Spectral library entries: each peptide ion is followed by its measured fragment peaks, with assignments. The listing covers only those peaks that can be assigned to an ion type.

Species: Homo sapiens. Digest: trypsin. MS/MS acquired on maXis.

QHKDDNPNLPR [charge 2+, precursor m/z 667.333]
	{"mz": 249.098, "i": 18} <b2-NH3>
	{"mz": 272.172, "i": 10} <y2>
	{"mz": 377.198, "i": 10} <b3-NH3>
	{"mz": 385.254, "i": 7} <y3>
	{"mz": 491.233, "i": 22} <b4-H2O>
	{"mz": 596.351, "i": 38} <y5>
	{"mz": 606.263, "i": 33} <b5-H2O>
	{"mz": 710.393, "i": 54} <y6>
	{"mz": 721.295, "i": 8} <b6-NH3>
	{"mz": 825.423, "i": 32} <y7>
	{"mz": 940.446, "i": 64} <y8>
	{"mz": 949.413, "i": 13} <b8>
	{"mz": 1045.469, "i": 10} <b9-NH3>
	{"mz": 1068.546, "i": 100} <y9>
	{"mz": 1205.603, "i": 45} <y10>
Match confidence: firm